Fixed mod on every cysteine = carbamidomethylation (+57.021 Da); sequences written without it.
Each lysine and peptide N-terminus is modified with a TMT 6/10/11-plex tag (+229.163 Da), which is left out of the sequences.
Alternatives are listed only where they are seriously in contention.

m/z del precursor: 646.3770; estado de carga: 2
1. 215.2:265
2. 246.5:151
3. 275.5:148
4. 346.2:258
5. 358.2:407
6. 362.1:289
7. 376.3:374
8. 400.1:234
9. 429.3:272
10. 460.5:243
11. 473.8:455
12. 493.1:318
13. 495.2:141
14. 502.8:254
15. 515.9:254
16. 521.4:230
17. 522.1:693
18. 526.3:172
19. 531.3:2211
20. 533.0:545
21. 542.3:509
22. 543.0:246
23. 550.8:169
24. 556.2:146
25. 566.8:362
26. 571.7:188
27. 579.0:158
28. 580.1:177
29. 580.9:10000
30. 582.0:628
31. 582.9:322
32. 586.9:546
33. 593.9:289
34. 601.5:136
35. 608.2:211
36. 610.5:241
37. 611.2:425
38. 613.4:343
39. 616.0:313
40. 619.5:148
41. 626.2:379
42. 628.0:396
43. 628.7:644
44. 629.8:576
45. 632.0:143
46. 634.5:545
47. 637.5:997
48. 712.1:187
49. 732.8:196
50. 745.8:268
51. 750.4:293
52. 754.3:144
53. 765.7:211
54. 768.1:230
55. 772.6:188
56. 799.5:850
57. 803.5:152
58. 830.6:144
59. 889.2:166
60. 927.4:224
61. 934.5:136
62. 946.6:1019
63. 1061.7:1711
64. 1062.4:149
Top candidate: QALGSLFDVL
Conf.: near certain, 99%
Lower-ranked matches: -
Calculated monoisotopic mass: 1290.7386 Da
Backbone bonds with an ion: 6 of 9
Observed mass: 1290.739 Da
Labelled peaks:
- y3, 346.2
- y4, 493.1
- y7, 750.4
- b1, 358.2
- b2, 429.3
- b3, 542.3
- b6, 799.5
- b7, 946.6
- b8, 1061.7
- precursor-H2O++, 637.5

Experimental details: Sample: Paratrimastix pyriformis. The sample: material: cells; tmt channels: differential centrifugation subcellular fractions (LOPIT). The digesting enzyme was trypsin. The instrument was Orbitrap Fusion, and the fragmentation method was CID. Fragment masses are of low resolution, good to about 0.5 m/z.